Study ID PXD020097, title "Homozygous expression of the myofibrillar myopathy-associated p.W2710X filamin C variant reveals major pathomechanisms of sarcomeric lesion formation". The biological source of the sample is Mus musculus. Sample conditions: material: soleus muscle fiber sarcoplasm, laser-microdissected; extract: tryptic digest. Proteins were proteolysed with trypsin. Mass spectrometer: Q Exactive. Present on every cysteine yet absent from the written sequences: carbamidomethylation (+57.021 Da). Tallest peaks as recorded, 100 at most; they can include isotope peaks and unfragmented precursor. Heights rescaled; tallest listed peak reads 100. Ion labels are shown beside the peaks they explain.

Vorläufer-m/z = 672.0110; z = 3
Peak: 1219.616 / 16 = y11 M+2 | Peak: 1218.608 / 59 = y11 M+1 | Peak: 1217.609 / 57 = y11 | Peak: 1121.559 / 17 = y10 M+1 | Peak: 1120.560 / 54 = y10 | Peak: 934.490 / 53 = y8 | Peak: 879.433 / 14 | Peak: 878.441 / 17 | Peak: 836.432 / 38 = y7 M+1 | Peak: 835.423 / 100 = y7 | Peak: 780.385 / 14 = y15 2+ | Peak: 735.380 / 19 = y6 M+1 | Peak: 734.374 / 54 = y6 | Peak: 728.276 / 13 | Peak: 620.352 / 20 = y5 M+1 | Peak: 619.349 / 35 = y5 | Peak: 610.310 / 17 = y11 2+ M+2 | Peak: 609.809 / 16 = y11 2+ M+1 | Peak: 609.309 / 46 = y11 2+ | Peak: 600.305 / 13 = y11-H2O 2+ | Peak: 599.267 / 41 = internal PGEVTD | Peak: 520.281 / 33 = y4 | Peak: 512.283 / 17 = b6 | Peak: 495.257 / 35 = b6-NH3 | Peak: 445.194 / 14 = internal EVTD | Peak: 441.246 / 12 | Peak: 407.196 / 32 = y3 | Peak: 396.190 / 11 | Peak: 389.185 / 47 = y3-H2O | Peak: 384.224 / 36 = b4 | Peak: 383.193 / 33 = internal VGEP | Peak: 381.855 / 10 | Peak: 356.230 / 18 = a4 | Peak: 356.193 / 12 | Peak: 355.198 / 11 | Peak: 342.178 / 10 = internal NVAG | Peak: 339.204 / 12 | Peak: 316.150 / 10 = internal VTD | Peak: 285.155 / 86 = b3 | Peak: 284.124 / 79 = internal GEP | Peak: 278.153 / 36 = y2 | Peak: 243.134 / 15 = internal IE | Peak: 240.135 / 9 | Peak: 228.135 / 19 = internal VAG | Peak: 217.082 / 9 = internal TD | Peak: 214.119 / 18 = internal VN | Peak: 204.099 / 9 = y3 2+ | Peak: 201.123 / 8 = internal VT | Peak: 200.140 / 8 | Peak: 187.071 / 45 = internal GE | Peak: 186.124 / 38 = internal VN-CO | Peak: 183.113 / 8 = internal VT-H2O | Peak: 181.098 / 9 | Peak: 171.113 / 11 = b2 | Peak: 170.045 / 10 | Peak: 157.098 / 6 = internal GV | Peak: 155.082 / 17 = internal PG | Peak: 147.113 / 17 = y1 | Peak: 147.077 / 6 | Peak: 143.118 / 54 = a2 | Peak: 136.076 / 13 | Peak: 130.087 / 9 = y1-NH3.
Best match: AVNVAGVGEPGEVTDVIEMK
Confidence: 99%
Other contenders: none
Calculated mass: 2013.0089 Da | Explained intensity: 90% | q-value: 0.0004 | From protein: Titin (Ttn, A2ASS6) | Stretches of unproven order: A1-V2, V7-E9, G11-E12